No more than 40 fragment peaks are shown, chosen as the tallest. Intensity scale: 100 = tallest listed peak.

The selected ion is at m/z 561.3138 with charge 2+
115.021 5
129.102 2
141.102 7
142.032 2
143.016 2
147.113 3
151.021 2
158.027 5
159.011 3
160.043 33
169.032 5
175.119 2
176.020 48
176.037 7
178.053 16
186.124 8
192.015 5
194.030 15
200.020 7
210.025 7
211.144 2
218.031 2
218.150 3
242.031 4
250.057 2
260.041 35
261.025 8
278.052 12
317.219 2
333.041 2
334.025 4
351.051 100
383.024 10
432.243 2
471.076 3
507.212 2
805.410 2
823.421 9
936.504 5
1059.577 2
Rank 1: [+57.0215]-KLYDIDVAK
Match confidence: uncertain
Ions assigned: 129.102 (y1-H2O); 147.113 (y1); 186.124 (b1); 218.150 (y2); 317.219 (y3); 432.243 (y4); 805.410 (b6); 823.421 (y7); 936.504 (y8)

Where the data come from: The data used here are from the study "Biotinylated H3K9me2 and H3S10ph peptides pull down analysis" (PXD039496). The analysed material came from Mus musculus. Conditions of this sample: strain: EGFP-SSC cell line; material: spermatogonial stem cell lysate; time: 48 h differentiation co-culture; extract: biotin-streptavidin peptide pull-down, on-bead digest. Protein digestion was performed with trypsin. Mass spectrometer: Orbitrap Fusion Lumos. Processing: isotope clusters collapsed and converted to charge 1; other peaks left as measured.